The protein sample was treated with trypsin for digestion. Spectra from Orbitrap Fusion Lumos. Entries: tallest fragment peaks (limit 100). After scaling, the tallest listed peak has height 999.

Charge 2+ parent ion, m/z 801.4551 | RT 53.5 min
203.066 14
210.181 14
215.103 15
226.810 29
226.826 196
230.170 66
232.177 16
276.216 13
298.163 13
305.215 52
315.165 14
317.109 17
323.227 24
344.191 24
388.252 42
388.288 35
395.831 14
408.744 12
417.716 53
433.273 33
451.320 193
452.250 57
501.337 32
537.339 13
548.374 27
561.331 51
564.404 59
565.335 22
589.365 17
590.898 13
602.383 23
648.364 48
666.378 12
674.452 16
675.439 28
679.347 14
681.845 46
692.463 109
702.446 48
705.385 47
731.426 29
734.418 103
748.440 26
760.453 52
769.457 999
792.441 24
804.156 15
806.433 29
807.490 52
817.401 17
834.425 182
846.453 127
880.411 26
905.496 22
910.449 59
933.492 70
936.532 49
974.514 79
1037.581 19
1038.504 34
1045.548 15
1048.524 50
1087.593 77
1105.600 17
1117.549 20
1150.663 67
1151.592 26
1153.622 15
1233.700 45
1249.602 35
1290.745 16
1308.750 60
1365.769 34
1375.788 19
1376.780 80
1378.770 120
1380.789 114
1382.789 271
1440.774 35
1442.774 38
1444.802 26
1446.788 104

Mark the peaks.
451.32 -> y1 | 564.40 -> y2 | 692.46 -> y3 | 807.49 -> y4 | 936.53 -> y5 | 1037.58 -> y6 | 1150.66 -> y7 | 452.25 -> b1 | 565.34 -> b2 | 666.38 -> b3 | 910.45 -> b5 | 1038.50 -> b6 | 1151.59 -> b7 | 674.45 -> y3-H2O | 675.44 -> y3-NH3 | 501.34 -> b2-CH4SO | 602.38 -> b3-CH4SO | 731.43 -> b4-CH4SO | 846.45 -> b5-CH4SO | 974.51 -> b6-CH4SO | 1087.59 -> b7-CH4SO | 537.34 -> a2 | 769.46 -> prec-CH4SO²⁺ | 305.22 -> tag ion

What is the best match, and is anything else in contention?
[+304.2071]-M[+15.9949]LTEDQIK[+304.2071], very high, 99%

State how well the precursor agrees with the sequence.
-2.2 ppm, based on a calculated m/z of 801.4568.

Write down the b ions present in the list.
b1, b2, b3, b5, b6 and b7.

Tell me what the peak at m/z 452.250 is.
m/z 452.250 = b1; the first residue (M), charge 1+.

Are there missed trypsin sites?
It has none.